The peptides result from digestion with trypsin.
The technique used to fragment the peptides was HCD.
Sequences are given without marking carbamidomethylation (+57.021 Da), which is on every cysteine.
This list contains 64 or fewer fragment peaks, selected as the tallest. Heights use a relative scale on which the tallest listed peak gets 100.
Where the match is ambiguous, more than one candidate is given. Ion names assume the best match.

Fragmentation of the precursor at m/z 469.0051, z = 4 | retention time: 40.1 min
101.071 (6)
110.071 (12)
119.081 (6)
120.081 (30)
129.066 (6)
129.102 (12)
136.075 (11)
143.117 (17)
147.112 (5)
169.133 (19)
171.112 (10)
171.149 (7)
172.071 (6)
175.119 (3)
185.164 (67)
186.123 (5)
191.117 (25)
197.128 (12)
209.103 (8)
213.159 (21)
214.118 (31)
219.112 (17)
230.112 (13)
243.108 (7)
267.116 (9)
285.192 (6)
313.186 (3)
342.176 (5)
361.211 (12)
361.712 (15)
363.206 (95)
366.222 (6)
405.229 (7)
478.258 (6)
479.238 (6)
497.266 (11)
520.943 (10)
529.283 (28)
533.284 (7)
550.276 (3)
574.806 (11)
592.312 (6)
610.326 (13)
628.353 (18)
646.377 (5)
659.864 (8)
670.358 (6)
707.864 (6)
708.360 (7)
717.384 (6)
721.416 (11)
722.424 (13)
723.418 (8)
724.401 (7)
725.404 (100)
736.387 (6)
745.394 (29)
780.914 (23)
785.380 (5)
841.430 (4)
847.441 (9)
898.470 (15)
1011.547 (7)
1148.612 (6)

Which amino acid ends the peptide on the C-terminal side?
K, lysine.

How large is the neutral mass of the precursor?
The m/z less the proton mass (1.00728), all multiplied by 4, is 1871.991 Da.

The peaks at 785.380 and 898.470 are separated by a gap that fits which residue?
The match is leucine or isoleucine (L/I): gap 113.090, residue mass 113.084.

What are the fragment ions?
  147.112 y_1 +K
  670.358 y_6
  785.380 y_7 +D
  898.470 y_8 +L
  1011.547 y_9 +I
  1148.612 y_10 +H
  574.806 y_10^2
  610.326 y_11^2 +A
  659.864 y_12^2 +V
  478.258 y_13^3 +N
  745.394 y_14^2 +G
  497.266 y_14^3
  780.914 y_15^2 +A
  520.943 y_15^3
  214.118 b_3 +GGV
  313.186 b_4 +V
  129.102 y_1-H2O
  736.387 y_14-H2O^2
  708.360 b_9-NH3
  186.123 a_3
  285.192 a_4
  243.108 internal AGN
  342.176 internal VAGN
  110.071 immonium H

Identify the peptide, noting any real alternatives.
- GGVVAGNVAHILDSNHGKK (99%)

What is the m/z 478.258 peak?
At m/z 478.258: y_13^3, corresponding to the last 13 residues (NVAHILDSNHGKK), charge 3+.

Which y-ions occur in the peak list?
y1, y6, y7, y8, y9, y10, y11, y12, y13, y14 and y15.

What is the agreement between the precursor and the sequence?
Theoretical m/z 469.0064; mass error -2.8 ppm.